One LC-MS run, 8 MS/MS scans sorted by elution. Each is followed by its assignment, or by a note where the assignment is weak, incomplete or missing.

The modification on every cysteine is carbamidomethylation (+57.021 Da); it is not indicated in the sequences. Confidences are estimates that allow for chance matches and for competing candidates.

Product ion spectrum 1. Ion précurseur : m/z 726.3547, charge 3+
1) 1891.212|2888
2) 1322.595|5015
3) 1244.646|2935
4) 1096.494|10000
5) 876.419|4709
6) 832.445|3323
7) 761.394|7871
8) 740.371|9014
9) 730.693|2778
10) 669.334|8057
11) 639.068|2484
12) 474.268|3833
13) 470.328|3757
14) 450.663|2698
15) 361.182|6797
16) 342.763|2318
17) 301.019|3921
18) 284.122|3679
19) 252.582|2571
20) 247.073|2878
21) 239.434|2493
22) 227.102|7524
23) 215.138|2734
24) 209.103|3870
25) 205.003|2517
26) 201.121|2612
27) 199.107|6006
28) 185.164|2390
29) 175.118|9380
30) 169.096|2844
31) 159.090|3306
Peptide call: AHEFIAALPEGYDTWIGER picked at isotope +2 99%
Chemical formula: C100H143N25O30; Calculated mass: 2174.0433 Da; Intensity explained: 65%; Cleavages seen: 10 of 18; Organism: Nitrospira moscoviensis
Assignments: y9 (1096.494) | y1 (175.118) | b7 (740.371) | b6 (669.334) | y6 (761.394) | int. PE (227.102) | y3 (361.182) | int. PE-28 (199.107) | y11 (1322.595) | y7 (876.419) | b2 (209.103) | y4 (474.268) | int. PEG (284.122) | imm(W) (159.090)

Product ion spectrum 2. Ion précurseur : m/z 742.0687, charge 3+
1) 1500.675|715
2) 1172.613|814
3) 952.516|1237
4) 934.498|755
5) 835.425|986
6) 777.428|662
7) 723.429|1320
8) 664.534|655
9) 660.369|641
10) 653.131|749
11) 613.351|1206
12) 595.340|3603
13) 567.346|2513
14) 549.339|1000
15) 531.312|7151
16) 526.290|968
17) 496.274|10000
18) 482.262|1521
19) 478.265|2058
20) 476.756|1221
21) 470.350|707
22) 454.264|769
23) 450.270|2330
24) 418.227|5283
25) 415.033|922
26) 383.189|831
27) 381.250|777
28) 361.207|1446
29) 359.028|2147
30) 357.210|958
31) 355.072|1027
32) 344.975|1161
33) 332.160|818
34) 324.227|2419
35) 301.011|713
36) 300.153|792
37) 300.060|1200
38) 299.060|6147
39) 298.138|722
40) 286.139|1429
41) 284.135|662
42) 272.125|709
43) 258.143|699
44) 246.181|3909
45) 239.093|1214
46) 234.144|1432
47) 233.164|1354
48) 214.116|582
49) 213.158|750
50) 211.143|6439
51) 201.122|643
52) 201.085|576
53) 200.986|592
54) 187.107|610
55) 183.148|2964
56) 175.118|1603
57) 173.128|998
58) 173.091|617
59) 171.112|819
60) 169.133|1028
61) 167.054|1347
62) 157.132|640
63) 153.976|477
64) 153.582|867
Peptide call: not identified

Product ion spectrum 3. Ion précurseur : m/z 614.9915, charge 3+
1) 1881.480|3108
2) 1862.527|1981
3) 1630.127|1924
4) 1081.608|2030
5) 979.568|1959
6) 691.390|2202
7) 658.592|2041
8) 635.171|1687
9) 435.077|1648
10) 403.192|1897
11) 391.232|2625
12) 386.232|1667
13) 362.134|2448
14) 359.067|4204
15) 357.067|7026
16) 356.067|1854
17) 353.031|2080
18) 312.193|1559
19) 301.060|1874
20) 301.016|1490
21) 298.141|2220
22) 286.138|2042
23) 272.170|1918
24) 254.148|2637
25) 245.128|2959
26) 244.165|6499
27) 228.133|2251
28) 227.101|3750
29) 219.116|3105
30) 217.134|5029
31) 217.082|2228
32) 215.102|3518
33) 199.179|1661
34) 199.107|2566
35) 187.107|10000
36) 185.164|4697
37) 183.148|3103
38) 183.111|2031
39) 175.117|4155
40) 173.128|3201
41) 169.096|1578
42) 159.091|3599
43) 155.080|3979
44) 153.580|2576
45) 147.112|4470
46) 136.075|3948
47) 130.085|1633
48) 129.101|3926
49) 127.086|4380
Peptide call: DVM[Oxidation]VGPFTGPLAHLFPK picked at isotope +1 90%
Chemical formula: C87H132N20O22S; Calculated mass: 1840.9546 Da; Intensity explained: 29%; Cleavages seen: 6 of 16; Organism: Nitrospira moscoviensis
Assignments: a2 (187.107) | y2 (244.165) | y1 (147.112) | y1-18 (129.101) | b2 (215.102) | int. VGP (254.148) | y3 (391.232) | b3 (362.134) | b3-64 (298.141) | y9 (979.568) | y1-17 (130.085)

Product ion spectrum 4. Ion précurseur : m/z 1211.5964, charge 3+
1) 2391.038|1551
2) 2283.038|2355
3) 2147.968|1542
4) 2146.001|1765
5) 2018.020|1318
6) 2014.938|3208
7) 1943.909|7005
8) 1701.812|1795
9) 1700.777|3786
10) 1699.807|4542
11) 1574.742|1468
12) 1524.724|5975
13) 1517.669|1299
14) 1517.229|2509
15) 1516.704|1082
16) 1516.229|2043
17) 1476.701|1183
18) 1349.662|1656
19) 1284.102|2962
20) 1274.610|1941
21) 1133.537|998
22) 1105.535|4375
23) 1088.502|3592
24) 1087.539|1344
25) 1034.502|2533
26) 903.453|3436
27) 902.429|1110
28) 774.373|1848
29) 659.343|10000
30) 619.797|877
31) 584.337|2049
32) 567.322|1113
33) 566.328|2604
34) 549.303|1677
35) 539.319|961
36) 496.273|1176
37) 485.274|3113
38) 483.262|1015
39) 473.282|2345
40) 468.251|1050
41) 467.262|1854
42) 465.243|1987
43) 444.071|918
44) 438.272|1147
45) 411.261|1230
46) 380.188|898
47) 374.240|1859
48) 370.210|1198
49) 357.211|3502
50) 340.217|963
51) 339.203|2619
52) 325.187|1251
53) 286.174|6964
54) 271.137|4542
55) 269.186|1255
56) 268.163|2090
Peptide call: TLAAQVPGGLGTPSVHMAPFPQAESVWQDGELANR picked at isotope +1 90%
Chemical formula: C160H247N45O50S; Calculated mass: 3630.7889 Da; Intensity explained: 62%; Cleavages seen: 15 of 34; Organism: Nitrospira moscoviensis
Assignments: y6 (659.343) | y17 (1943.909) | b3 (286.174) | y29(2+) (1524.724) | int. AAQ (271.137) | y15 (1699.807) | y9 (1088.502) | b4 (357.211) | y18 (2014.938) | b5 (485.274) | b4-18 (339.203) | b6-18 (566.328) | y20 (2283.038) | y4 (473.282) | b3-18 (268.163) | b6 (584.337) | y29-17(2+) (1516.229) | y11 (1274.610) | b5-18 (467.262) | y7 (774.373) | y19 (2146.001) | int. QVP (325.187) | b6-17 (567.322) | y8 (902.429) | b5-17 (468.251) | y20-17(2+) (1133.537)

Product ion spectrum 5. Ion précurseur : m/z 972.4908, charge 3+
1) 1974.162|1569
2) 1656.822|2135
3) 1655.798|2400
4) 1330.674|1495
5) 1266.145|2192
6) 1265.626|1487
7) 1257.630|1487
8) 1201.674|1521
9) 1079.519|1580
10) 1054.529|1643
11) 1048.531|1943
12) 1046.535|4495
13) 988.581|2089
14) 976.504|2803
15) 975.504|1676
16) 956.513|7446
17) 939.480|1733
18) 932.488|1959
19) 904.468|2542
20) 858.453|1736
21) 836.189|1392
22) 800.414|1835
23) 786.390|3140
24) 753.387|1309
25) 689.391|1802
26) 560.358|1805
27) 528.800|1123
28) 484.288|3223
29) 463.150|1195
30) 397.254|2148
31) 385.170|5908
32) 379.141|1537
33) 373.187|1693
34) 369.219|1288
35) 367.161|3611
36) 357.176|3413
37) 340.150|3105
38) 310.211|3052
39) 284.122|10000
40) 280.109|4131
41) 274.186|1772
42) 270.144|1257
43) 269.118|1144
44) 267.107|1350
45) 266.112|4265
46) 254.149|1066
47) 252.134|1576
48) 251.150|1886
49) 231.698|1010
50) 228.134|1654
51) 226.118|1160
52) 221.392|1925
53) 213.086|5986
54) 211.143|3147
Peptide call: DPATPLVIHEWGPGNGNLAACFLSHLK picked at isotope +1 50%; or DPATPLVIHEWGPGN[Deamidated]GNLAACFLSHLK 40%
Organism: Nitrospira moscoviensis
Assignments under the best match: b3 (284.122) | b2 (213.086) | b4 (385.170) | y9 (1046.535) | b3-18 (266.112) | b4-18 (367.161) | a4 (357.176) | y4 (484.288) | int. PLV (310.211) | y8 13C (976.504) | y7 (904.468) | y3 (397.254) | int. PLVIHE (689.391) | y8 (975.504) | int. PAT-18 (252.134) | int. ACF (379.141) | y12 (1330.674) | int. PAT (270.144)

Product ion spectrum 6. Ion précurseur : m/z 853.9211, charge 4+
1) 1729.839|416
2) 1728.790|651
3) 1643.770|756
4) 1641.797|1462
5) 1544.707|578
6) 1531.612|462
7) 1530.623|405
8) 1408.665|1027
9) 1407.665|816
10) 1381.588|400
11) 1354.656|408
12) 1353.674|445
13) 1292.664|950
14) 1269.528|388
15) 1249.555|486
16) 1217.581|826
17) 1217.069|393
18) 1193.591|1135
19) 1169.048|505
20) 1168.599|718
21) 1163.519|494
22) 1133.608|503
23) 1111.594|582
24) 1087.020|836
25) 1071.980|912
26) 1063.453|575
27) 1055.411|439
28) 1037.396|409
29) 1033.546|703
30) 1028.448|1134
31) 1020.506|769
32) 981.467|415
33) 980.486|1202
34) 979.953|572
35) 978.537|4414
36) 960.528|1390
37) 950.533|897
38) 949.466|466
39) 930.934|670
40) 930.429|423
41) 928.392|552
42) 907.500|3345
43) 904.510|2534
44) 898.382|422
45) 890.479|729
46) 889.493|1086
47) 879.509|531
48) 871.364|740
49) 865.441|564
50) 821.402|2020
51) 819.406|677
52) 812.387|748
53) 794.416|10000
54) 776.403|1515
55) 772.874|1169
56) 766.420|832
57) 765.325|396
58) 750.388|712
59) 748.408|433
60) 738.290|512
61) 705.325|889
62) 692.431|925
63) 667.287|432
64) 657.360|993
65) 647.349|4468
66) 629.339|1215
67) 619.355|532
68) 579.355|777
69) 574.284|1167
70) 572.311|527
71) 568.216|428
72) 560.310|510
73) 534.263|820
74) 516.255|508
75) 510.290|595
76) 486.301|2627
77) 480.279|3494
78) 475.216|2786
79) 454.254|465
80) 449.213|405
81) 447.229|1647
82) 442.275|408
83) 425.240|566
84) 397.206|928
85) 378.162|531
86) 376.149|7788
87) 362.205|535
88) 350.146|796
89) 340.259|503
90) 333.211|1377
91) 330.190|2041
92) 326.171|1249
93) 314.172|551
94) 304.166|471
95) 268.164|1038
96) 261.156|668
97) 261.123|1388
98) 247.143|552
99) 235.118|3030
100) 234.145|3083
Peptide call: HPLGELFIAPYDVVMSPHDVCEPDLVFVSK picked at isotope +2 99%
Chemical formula: C157H236N36O45S2; Calculated mass: 3409.6727 Da; Intensity explained: 75%; Cleavages seen: 22 of 29; Organism: Nitrospira moscoviensis
Assignments: b7 (794.416) | int. PYD (376.149) | b6 (647.349) | b9 (978.537) | y4 (480.279) | b8 (907.500) | y2 (234.145) | b2 (235.118) | int. PYDV (475.216) | y8 (904.510) | b3-18 (330.190) | y14(2+) (821.402) | b14(2+) (776.403) | y14 (1641.797) | b9-18 (960.528) | int. PY (261.123) | y3 (333.211) | int. PDL (326.171) | b6-18 (629.339) | y13(2+) (772.874) | int. PYDVV (574.284) | y10 (1193.591) | b8-18 (889.493) | int. PLG (268.164) | y12 13C (1408.665) | int. PLGELF (657.360) | y11 (1292.664) | int. PLGE (397.206) | y6 (692.431) | int. PYDVVM (705.325) | y19(2+) (1087.020) | a7 (766.420) | y21(2+) 13C (1217.581) | b5 (534.263) | y12 (1407.665) | int. PHD (350.146) | y5 (579.355) | y18-18(2+) (1020.506) | y14-18(2+) (812.387) | y9 (1033.546) | y16(2+) 13C (930.934) | int. LF (261.156) | int. PLGEL (510.290) | y17(2+) (979.953) | int. PDLV (425.240) | int. VF (247.143) | int. DVV (314.172) | a6 (619.355) | int. YDV (378.162) | a8 (879.509) | b5-18 (516.255) | b8(2+) (454.254) | b12 (1353.674) | y16(2+) (930.429) | int. PHDV (449.213) | y21(2+) (1217.069)

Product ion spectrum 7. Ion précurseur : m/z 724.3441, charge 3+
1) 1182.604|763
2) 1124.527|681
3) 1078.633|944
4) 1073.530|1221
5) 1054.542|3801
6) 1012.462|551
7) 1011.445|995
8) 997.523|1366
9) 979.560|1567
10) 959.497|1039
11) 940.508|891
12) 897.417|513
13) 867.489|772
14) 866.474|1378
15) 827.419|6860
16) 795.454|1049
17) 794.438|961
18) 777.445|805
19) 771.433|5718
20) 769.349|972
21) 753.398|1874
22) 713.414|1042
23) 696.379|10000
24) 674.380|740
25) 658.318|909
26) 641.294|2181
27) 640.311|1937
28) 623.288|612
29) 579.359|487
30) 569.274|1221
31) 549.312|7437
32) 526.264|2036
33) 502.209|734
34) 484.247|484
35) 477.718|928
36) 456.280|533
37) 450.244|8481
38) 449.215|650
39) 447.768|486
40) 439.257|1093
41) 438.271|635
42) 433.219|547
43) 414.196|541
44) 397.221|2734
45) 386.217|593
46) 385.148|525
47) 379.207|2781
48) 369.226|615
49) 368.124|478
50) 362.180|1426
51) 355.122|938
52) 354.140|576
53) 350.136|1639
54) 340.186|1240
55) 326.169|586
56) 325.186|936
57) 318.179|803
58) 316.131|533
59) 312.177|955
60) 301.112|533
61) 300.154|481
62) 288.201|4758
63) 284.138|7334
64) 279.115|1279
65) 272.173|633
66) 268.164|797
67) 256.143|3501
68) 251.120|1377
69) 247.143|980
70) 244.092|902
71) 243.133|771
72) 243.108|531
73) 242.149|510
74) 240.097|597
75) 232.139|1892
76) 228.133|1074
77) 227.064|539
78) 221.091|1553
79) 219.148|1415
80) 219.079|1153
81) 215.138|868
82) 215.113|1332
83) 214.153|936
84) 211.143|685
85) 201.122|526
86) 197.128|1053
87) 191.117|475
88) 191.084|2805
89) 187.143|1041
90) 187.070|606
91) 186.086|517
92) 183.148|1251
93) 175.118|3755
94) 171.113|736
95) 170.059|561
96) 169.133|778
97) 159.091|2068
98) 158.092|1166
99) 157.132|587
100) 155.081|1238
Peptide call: SMPWIEDQQGGLMFVAFGR picked at isotope +2 98%
Chemical formula: C98H145N25O27S2; Calculated mass: 2168.0183 Da; Intensity explained: 59%; Cleavages seen: 14 of 18; Organism: Nitrospira moscoviensis
Assignments: y6 (696.379) | y4 (450.244) | y5 (549.312) | int. PW (284.138) | y7 (827.419) | y10 (1054.542) | y1 (175.118) | int. PW-28 (256.143) | a2 (191.084) | y3 (379.207) | int. PWI (397.221) | int. PWIED (641.294) | imm(W) (159.091) | int. PWIE (526.264) | y2 (232.139) | y3-17 (362.180) | int. FV-28 (219.148) | int. MF-28 (251.120) | y9 (997.523) | y2-17 (215.113) | int. MF (279.115) | y1-17 (158.092) | b2 (219.079) | int. GGL (228.133) | int. FV (247.143) | y14-17(2+) (769.349) | int. DQ (244.092) | y8 (940.508) | int. IE-28 (215.138) | int. FVA (318.179) | int. IE (243.133) | y11 (1182.604) | int. GL (171.113) | b4 (502.209) | y4-17 (433.219) | b3 (316.131) | int. QGG (243.108) | int. QG (186.086)

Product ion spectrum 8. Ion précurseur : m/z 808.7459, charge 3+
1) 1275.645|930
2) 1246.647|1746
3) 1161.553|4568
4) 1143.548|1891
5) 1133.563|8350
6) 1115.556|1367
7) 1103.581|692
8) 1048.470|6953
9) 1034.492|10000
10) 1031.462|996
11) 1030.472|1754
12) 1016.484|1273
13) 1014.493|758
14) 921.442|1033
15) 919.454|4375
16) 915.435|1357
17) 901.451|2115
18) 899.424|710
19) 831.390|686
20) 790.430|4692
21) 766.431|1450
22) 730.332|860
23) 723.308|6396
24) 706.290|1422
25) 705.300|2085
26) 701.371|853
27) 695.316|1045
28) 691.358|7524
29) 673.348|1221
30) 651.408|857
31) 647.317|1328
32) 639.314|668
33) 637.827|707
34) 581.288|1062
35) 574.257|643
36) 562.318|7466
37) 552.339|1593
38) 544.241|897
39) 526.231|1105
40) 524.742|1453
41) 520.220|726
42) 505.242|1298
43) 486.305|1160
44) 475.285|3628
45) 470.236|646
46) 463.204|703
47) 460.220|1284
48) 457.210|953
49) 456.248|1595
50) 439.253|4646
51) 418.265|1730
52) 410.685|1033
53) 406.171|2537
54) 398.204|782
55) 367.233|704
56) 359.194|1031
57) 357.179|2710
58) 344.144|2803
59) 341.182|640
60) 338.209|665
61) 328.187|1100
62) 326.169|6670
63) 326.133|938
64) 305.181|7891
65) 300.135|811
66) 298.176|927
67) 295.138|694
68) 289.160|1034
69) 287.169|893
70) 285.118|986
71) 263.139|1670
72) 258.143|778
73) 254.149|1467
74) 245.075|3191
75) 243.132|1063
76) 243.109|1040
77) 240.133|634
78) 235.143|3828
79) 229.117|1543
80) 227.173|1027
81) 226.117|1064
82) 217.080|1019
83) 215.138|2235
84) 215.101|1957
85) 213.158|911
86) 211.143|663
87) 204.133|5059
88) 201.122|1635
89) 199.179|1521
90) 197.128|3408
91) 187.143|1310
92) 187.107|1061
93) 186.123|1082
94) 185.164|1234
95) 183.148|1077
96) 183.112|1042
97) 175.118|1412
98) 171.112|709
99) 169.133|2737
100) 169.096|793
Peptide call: VYGGQSMP[Oxidation]VELIVDEVESGLTGK picked at isotope +1 70%; or VYGGQSM[Oxidation]PVELIVDEVESGLTGK picked at isotope +1 20%
Organism: Nitrospira moscoviensis
Assignments under the best match: y10 (1034.492) | y11 (1133.563) | y3 (305.181) | y7 (691.358) | y6 (562.318) | b7 (723.308) | y2 (204.133) | y8 (790.430) | a2 (235.143) | y5 (475.285) | int. LT-18 (197.128) | int. DE (245.075) | int. VDE (344.144) | int. YGGQ (406.171) | int. LT (215.138) | y9-18 (901.451) | b7-18 (705.300) | int. VD (215.101) | y12 (1246.647) | y4 (418.265) | b2 (263.139) | y4-17(2+) (201.122) | int. VE (229.117) | int. LI-28 (199.179) | b7-17 (706.290) | y11-18 (1115.556) | int. LT-28 (187.143) | b5 (505.242) | y10-18 (1016.484) | int. IV-28 (185.164) | y7-18 (673.348) | int. IVD (328.187) | y2-18 (186.123) | int. EL (243.132) | y2-17 (187.107) | a7 (695.316) | int. GGQ (243.109) | int. LI (227.173) | int. ES (217.080) | int. VDE-18 (326.133) | int. IV (213.158) | y3-18 (287.169) | int. SGL (258.143) | int. GL (171.112) | b6-18 (574.257) | int. SGL-18 (240.133)

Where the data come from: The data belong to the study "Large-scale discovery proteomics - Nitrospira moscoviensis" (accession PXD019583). The sample material stems from Nitrospira moscoviensis. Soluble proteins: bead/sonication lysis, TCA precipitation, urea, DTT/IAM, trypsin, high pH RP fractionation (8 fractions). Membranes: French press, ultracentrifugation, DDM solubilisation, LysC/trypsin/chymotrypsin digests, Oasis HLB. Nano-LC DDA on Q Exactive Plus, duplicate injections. Experimental condition: run type: fraction series; strain: M-1; genome: NZ_CP011801.1; material: cells; medium: NOB mineral salts medium with nitrite; setting: membrane bioreactor, steady state; extract: soluble protein fraction, high pH reversed-phase fractionated; fraction: high pH fraction 8. The peptides result from digestion with trypsin.